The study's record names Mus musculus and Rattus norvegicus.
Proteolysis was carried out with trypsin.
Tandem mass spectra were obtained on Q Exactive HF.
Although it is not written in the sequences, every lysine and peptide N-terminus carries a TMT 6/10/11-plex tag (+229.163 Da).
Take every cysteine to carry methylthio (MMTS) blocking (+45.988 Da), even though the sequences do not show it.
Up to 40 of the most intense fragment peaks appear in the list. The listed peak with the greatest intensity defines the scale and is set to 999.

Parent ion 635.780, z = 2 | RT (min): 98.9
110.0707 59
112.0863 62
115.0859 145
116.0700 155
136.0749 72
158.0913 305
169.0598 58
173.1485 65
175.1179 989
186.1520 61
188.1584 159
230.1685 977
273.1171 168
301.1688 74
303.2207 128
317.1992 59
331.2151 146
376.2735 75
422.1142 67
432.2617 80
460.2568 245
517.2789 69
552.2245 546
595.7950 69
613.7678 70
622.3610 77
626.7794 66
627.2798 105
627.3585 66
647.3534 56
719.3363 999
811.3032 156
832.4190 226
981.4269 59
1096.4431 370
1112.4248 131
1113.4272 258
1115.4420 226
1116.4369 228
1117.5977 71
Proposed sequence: TEGSDLCDR, probability 0.99
Mods: only the fixed ones
Theoretical neutral mass: 1269.5532 Da
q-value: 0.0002
Peaks accounted for:
- 175.1179: y(1)
- 552.2245: y(4)
- 811.3032: y(7)
- 331.2151: b(1)
- 460.2568: b(2)
- 517.2789: b(3)
- 719.3363: b(5)
- 832.4190: b(6)
- 1096.4431: b(8)
- 158.0913: y(1)-NH3
- 273.1171: y(2)-NH3
- 422.1142: y(3)-NH3
- 303.2207: a(1)
- 432.2617: a(2)
- 626.7794: precursor-H2O++
- 112.0863: immonium R-NH3
- 230.1685: cleaved tag